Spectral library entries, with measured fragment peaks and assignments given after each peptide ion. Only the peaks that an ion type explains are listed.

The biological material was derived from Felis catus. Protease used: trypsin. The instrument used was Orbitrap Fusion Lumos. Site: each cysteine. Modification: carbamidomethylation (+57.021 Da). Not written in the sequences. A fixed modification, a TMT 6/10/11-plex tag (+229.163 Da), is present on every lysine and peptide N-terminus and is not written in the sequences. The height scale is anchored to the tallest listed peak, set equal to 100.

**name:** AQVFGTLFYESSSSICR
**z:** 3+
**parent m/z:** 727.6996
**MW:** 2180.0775
Mass;RA;assignment
120.081;100;Imm-F
136.075;67;Imm-Y
175.118;24;y1
230.170;56;whole tag
335.148;20;y2
429.266;20;b2
448.233;16;y3
528.335;59;b3
535.267;13;y4
622.297;26;y5
675.400;26;b4
709.328;33;y6
732.424;41;b5
796.361;97;y7
805.478;18;a6
815.461;67;b6-H2O
833.472;78;b6
918.560;14;a7
925.404;72;y8
946.555;72;b7
1088.464;50;y9
1093.620;29;b8
1235.530;24;y10
Confidence: 0.99

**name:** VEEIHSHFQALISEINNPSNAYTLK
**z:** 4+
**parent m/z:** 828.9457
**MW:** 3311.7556
Mass;RA;assignment
120.080;28;Imm-F
136.075;25;Imm-Y
230.169;44;whole tag
376.273;91;y1
489.356;49;y2
587.320;20;b3
590.404;81;y3
604.811;19;b8²⁺
668.841;52;b9²⁺
669.343;58;b9²⁺ isotope
700.402;21;b4
704.359;88;b10²⁺
704.861;100;b10²⁺ isotope
753.465;79;y4
760.900;90;b11²⁺
761.402;92;b11²⁺ isotope
817.441;43;b12²⁺
817.943;50;b12²⁺ isotope
824.504;24;y5
851.953;22;b13-H2O²⁺
852.452;35;b13-NH3²⁺
916.471;20;b14-H2O²⁺
916.972;33;b14-NH3²⁺
925.484;26;b14²⁺
1122.622;18;y8
Confidence: 0.98